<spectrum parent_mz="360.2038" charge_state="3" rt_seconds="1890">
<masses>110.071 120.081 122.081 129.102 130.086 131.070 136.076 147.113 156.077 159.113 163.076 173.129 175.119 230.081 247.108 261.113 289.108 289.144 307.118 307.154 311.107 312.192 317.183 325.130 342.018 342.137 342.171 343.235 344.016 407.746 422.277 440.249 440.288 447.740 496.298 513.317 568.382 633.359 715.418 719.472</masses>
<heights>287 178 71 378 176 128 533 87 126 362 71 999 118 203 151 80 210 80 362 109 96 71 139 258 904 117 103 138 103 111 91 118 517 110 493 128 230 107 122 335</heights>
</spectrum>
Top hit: SLYM[Oxidation]KPPVK, secure, 99%
Calculated mass: 1077.5893 Da; Error: +0.3 ppm; Intensity explained: 36%; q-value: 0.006; Protein: Laminin subunit alpha-4 (LAMA4, Q16363); Residues: 862-870; Precursor neutral mass: 1077.590 Da; Order not fixed by the main ion series: S1-Y3, P7-V8
Fragment ions: 129.102: y1-H2O, 130.086: y1-NH3, 136.076: immonium Y, 147.113: y1, 173.129: a2, 343.235: y3, 422.277: y4-H2O, 440.288: y4, 568.382: y5, 715.418: y6

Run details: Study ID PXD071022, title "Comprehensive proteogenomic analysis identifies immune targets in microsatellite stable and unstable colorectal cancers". Sample: Homo sapiens. Sample conditions: material: primary tumor tissue (sigmoid colon); clinical group: colon adenocarcinoma; extract: HLA class I peptides (W6/32 immunoprecipitation). These are peptides measured without any protease digest. For these measurements the instrument was Orbitrap Ascend.